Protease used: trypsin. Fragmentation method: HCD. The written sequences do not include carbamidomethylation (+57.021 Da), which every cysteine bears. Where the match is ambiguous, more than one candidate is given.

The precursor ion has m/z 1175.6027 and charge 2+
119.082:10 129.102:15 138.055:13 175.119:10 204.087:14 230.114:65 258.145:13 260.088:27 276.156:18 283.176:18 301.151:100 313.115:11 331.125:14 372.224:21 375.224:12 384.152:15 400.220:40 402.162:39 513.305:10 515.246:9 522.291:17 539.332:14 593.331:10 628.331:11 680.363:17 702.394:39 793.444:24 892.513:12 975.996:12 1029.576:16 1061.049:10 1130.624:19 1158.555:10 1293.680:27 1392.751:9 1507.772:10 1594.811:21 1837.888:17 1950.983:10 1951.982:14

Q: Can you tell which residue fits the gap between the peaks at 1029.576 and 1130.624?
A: The peaks are 101.048 apart, matching threonine (T) with residue mass 101.048.

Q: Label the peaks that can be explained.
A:
- 276.156: y2 +EK
- 375.224: y3 +V
- 522.291: y4 +F
- 593.331: y5 +A
- 680.363: y6 +S
- 793.444: y7 +L
- 892.513: y8 +V
- 1029.576: y9 +H
- 1130.624: y10 +T
- 1293.680: y11 +Y
- 1392.751: y12 +V
- 1507.772: y13 +D
- 1594.811: y14 +S
- 1837.888: y16 +DQ
- 1950.983: y17 +L
- 975.996: y17++
- 1061.049: y19++ +AV
- 230.114: b2 +TQ
- 301.151: b3 +A
- 400.220: b4 +V
- 513.305: b5 +L
- 628.331: b6 +D
- 129.102: y1-H2O
- 258.145: y2-H2O
- 372.224: a4
- 313.115: DQS-H2O internal
- 331.125: DQS internal
- 1951.982: y17 iso1

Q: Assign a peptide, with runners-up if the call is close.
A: TQAVLDQSDVYTHVLSAFVEK (confident, 99%)